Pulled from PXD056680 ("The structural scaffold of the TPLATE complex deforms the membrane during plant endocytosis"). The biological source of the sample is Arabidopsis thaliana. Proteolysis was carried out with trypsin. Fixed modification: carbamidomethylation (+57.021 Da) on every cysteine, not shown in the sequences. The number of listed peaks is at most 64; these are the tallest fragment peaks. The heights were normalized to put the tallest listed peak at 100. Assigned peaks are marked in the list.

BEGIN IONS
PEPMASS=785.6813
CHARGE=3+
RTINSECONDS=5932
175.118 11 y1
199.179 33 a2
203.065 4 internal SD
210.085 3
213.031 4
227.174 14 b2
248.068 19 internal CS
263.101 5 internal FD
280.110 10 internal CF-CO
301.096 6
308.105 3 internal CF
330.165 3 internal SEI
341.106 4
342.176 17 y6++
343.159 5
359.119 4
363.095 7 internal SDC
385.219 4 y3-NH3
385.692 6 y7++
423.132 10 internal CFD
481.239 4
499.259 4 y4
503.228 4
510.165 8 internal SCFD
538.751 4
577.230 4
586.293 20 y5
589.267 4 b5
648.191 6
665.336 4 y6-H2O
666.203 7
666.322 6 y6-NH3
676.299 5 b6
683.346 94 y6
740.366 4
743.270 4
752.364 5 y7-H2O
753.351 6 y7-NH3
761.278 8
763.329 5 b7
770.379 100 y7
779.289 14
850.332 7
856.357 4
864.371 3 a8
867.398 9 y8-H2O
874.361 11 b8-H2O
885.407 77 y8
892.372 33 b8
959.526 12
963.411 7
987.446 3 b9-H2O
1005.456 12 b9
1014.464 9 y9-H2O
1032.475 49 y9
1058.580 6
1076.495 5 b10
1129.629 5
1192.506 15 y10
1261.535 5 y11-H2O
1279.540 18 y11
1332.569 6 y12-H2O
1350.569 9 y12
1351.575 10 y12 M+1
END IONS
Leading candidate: LISDCSSEIASCFDSPSD[Dehydrated]NLR [85%]
Molecular formula: C96H151N27O38S2
Mass error: +2.8 ppm
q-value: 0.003
Order not fixed by the main ion series: S3-C5, D18-L20